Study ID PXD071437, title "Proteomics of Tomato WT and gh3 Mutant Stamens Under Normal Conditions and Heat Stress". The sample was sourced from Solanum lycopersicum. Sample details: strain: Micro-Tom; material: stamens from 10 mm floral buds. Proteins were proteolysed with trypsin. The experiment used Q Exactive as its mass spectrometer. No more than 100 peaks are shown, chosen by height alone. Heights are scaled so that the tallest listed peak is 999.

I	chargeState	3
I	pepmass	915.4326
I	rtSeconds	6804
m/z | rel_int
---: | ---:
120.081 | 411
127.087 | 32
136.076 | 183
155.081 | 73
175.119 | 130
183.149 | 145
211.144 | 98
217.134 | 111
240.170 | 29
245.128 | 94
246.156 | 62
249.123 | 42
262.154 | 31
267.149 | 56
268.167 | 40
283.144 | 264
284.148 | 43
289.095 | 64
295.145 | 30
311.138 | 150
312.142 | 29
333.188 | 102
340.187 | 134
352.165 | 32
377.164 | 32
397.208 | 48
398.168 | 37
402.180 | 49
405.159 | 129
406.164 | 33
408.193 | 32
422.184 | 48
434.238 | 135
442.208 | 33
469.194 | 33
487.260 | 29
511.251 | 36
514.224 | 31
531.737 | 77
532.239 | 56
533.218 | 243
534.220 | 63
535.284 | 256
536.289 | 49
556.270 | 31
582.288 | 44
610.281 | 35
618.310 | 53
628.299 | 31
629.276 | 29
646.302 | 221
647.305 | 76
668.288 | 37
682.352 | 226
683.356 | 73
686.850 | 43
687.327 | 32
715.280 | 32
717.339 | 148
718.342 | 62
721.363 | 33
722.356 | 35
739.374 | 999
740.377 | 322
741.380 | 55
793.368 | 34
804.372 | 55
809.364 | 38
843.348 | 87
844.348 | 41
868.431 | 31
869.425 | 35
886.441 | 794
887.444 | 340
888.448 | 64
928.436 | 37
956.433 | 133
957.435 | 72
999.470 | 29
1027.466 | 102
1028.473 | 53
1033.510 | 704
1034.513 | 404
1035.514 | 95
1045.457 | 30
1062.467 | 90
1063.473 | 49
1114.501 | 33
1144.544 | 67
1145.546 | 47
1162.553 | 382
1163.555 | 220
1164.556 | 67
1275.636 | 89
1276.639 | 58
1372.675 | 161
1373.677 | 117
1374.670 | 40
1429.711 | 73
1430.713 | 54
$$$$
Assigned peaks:
y_1 175.12
y_2 246.16
y_3 333.19
y_4 434.24
y_5 535.28
y_6 682.35
y_7 739.37
y_8 886.44
y_9 1033.51
y_10 1162.55
y_11 1275.64
y_12^2 686.85
y_13 1429.71
b_2 311.14
b_3 408.19
b_6 843.35
b_7 956.43
b_8 1027.47
b_9 1114.50
y_7-H2O 721.36
y_8-H2O 868.43
y_10-H2O 1144.54
a_2 283.14
a_7 928.44
a_8 999.47
int GP-CO 127.09
int GP 155.08
int PL-CO 183.15
int PL 211.14
int FP-CO 217.13
int FP 245.13
int FT 249.12
int FF-CO 267.15
int GPL 268.17
int C[Carbamidomethyl]Q 289.10
int FF 295.15
int PLE 340.19
int FFG 352.17
int GPLE 397.21
int C[Carbamidomethyl]QI 402.18
int PFC[Carbamidomethyl] 405.16
int PFC[Carbamidomethyl]Q 533.22
int PFC[Carbamidomethyl]QI 646.30
int PFC[Carbamidomethyl]QIA 717.34
imm(F) 120.08
imm(Y) 136.08
a_2 iso1 284.15
b_2 iso1 312.14
int PFC[Carbamidomethyl] iso1 406.16
int PFC[Carbamidomethyl]Q iso1 534.22
y_5 iso1 536.29
int PFC[Carbamidomethyl]QI iso1 647.31
y_6 iso1 683.36
int PFC[Carbamidomethyl]QIA iso1 718.34
y_7 iso1 740.38
y_7 iso2 741.38
b_6 iso1 844.35
y_8 iso1 887.44
y_8 iso2 888.45
b_7 iso1 957.44
b_8 iso1 1028.47
y_9 iso1 1034.51
y_9 iso2 1035.51
y_10-H2O iso1 1145.55
y_10 iso1 1163.56
y_10 iso2 1164.56
y_11 iso1 1276.64
y_13 iso1 1430.71
Ranking:
- YFPFC[Carbamidomethyl]QIASSNGPLEFFGFTTSAR (confidence 0.99)
PTMs: carbamidomethylation on C5
Elemental formula: C128H178N30O36S
Monoisotopic mass: 2743.2741 Da
Intensity explained: 87%
Cleavages seen: 19 of 23
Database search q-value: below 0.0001
Observed mass: 2743.276 Da
Residues the ladder does not order: Y1-F2, F4-Q6, S10-N11